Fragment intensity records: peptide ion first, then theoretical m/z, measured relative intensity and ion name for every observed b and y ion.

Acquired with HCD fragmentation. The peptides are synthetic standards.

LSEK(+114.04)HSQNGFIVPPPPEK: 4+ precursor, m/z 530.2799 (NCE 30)
147.1128 5 y1
201.1234 6 b2
235.6341 1 y4^2
284.1605 7 y5^2
332.6869 53 y6^2
373.2082 8 y3
470.2609 35 y4
519.7518 2 b8^2
548.2625 16 b9^2
567.3137 41 y5
621.7968 64 b10^2
664.3665 100 y6
678.3387 37 b11^2
709.3628 2 b5
727.8730 4 b12^2
763.4349 3 y7
924.4534 2 b7
1038.4963 2 b8
1095.5177 1 b9
1242.5862 5 b10

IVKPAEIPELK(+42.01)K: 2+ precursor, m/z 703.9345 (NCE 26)
147.1128 5 y1
213.1598 8 b2
317.2183 4 y2
341.2547 5 b3
430.3024 2 y3
533.8108 10 y9^2
597.8583 67 y10^2
638.3872 3 b6
647.3925 4 y11^2
656.3978 18 y5
751.4713 4 b7
769.4818 5 y6
898.5244 3 y7
969.5615 5 y8
977.5666 2 b9
1066.6143 100 y9
1194.7092 6 y10
1260.7562 2 b11

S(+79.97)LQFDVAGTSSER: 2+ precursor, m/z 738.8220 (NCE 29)
175.1190 9 y1
281.0897 4 b2
304.1616 3 y2
391.1936 3 y3
409.1483 19 b3
478.2256 11 y4
579.2733 9 y5
598.7808 6 y11^2
636.2947 54 y6
655.3228 4 y12^2
707.3318 84 y7
806.4003 30 y8
921.4272 51 y9
1068.4956 100 y10
1196.5542 6 y11

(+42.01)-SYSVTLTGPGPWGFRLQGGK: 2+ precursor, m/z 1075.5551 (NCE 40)
147.1128 43 y1
204.1343 11 y2
261.1557 23 y3
293.1132 69 b2
380.1452 100 b3
389.2143 11 y4
479.2137 10 b4
502.2984 10 y5
573.3143 17 y10^2
580.2613 19 b5
650.3515 13 y12^2
658.3995 12 y6
678.8622 7 y13^2
805.4679 14 y7
862.4894 39 y8
1048.5687 11 y9
1145.6215 28 y10
1202.6429 19 y11
1299.6957 49 y12
1356.7172 78 y13
1457.7648 52 y14
1570.8489 26 y15
1671.8966 27 y16

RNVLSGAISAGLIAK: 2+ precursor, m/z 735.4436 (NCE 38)
147.1128 41 y1
218.1499 56 y2
331.2340 16 y3
349.7008 10 b7^2
370.2197 1 b3
406.2429 8 b8^2
444.3181 3 y4
449.7589 18 b9^2
483.3038 7 b4
501.3395 4 y5
513.7881 11 b11^2
570.3358 6 b5
572.3766 3 y6
627.3573 11 b6
659.4086 1 y7
698.3944 42 b7
811.4785 24 b8
898.5105 12 b9
969.5476 6 b10
1026.5691 100 b11
1139.6531 53 b12
1252.7372 10 b13
1323.7743 4 b14

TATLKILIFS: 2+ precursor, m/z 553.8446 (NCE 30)
106.0499 24 y1
173.0921 34 b2
253.1183 100 y2
274.1397 10 b3
366.2024 3 y3
371.2471 2 b7^2
387.2238 5 b4
515.3188 6 b5
628.4028 23 b6
720.4655 9 y6
741.4869 58 b7
854.5710 69 b8
934.5972 19 y8
1001.6394 5 b9

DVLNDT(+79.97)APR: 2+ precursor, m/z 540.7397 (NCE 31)
175.1190 28 y1
215.1026 100 b2
272.1717 49 y2
328.1867 10 b3
343.2088 26 y3
377.1500 9 y6^2
433.6920 22 y7^2
639.2498 15 y5
753.2927 74 y6
866.3768 66 y7

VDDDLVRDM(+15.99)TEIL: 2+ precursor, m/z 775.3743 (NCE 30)
132.1019 21 y1
215.1026 41 b2
245.1860 58 y2
330.1296 16 b3
445.1565 35 b4
538.2399 14 b9^2
558.2406 33 b5
588.7637 11 b10^2
653.2850 10 b11^2
657.3090 10 b6
813.4101 15 b7
893.4397 21 y7
992.5081 14 y8
1075.4724 16 b9
1105.5922 5 y9
1176.5201 15 b10
1305.5627 100 b11
1418.6467 9 b12

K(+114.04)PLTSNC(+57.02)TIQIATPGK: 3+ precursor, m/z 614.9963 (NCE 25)
147.1128 10 y1
204.1343 6 y2
301.1870 70 y3
340.1979 4 b2
357.7109 10 y7^2
378.2060 7 b6^2
402.2347 31 y4
414.2529 6 y8^2
453.2820 5 b3
458.2213 12 b7^2
473.2718 35 y5
508.7451 25 b8^2
544.7921 4 y10^2
565.2872 12 b9^2
586.3559 52 y6
601.8135 6 y11^2
629.3165 18 b10^2
641.3617 7 b5
685.8585 14 b11^2
714.4145 100 y7
755.4046 18 b6
771.9009 7 b13^2
827.4985 36 y8
915.4353 10 b7
928.5462 18 y9
1016.4830 28 b8
1129.5670 16 b9

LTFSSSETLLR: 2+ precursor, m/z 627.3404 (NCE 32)
175.1190 11 y1
215.1390 30 b2
288.2030 5 y2
401.2871 4 y3
449.2395 2 b4
502.3347 16 y4
520.2745 2 y9^2
631.3774 13 y5
718.4094 31 y6
805.4414 62 y7
892.4734 100 y8
1039.5419 88 y9
1140.5895 16 y10